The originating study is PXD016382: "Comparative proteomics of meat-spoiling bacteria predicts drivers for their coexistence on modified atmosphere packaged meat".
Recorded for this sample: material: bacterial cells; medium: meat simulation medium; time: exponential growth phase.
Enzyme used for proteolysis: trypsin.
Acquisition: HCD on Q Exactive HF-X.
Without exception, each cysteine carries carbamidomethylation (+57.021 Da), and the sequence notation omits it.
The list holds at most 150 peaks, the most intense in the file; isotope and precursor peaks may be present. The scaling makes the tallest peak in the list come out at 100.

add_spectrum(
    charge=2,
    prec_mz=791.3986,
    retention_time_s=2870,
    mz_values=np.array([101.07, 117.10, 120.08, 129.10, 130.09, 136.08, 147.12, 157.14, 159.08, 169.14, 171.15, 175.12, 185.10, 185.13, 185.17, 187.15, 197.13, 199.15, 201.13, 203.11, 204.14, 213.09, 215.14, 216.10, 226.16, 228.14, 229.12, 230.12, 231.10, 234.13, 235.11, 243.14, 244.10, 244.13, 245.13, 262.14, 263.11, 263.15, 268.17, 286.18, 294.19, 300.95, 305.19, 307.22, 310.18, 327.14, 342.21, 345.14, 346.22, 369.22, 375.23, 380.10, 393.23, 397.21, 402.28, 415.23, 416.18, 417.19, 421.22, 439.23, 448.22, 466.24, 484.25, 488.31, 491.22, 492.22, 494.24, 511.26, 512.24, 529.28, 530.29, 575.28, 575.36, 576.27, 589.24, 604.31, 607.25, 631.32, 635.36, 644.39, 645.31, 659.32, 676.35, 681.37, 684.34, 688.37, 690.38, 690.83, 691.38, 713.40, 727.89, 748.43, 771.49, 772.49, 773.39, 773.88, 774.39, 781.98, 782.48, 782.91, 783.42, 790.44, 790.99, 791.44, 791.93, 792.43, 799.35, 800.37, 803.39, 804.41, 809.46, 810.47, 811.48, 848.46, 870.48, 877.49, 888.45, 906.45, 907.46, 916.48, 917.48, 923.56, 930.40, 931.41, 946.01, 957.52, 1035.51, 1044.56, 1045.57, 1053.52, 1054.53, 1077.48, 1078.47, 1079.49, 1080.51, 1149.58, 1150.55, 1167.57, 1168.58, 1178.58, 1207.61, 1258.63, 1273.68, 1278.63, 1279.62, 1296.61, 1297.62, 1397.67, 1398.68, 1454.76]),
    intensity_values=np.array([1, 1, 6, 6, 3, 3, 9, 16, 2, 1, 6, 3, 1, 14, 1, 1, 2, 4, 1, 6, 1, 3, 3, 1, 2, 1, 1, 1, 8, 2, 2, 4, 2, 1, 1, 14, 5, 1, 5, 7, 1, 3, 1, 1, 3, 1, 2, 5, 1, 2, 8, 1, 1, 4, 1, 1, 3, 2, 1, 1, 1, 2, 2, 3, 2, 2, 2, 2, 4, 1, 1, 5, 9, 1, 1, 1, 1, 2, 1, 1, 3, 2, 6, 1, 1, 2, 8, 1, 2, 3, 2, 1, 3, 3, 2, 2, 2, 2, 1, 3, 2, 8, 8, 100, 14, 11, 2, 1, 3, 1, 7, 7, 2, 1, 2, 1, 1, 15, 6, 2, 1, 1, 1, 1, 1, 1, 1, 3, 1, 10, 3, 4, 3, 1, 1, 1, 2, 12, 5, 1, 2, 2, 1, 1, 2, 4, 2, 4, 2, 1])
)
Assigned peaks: y1 +K (147.12); y2 +D (262.14); y3 +I (375.23); y4 +I (488.31); y6 +N[+0.9840]S (690.38); y8 +DT (906.45); y9 +F (1053.52); y10 +N (1167.57); y11 +E (1296.61); y12 +T (1397.67); b2 +AL (185.13); b3 +T (286.18); y1-H2O (129.10); y1-NH3 (130.09); y2-H2O (244.13); y8-H2O (888.45); y9-H2O (1035.51); y10-NH3 (1150.55); b3-H2O (268.17); b4-H2O (397.21); b5-H2O (511.26); b5-NH3 (512.24); a2 (157.14); LT-CO internal (187.15); LT-H2O internal (197.13); SI internal (201.13); TE-CO internal (203.11); TE-H2O internal (213.09); LT internal (215.14); EN-CO internal (216.10); ID internal (229.12); TE internal (231.10); FD-CO internal (235.11); EN internal (244.10); FD internal (263.11); TEN-H2O internal (327.14); IID internal (342.21); TEN internal (345.14); TENF internal (492.22); immonium F (120.08); y2 iso1 (263.15); y6 iso1 (691.38); y8 iso1 (907.46); y9 iso1 (1054.53); y10 iso1 (1168.58); y12 iso1 (1398.68)
Candidate: ALTENFDTN[+0.9840]SIIDK
Reliability: secure
Molecular formula: C68H108N16O27 | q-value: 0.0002 | Protein's organism: Brochothrix thermosphacta | Order not shown by the fragments: A1-L2, D7-T8, N9-S10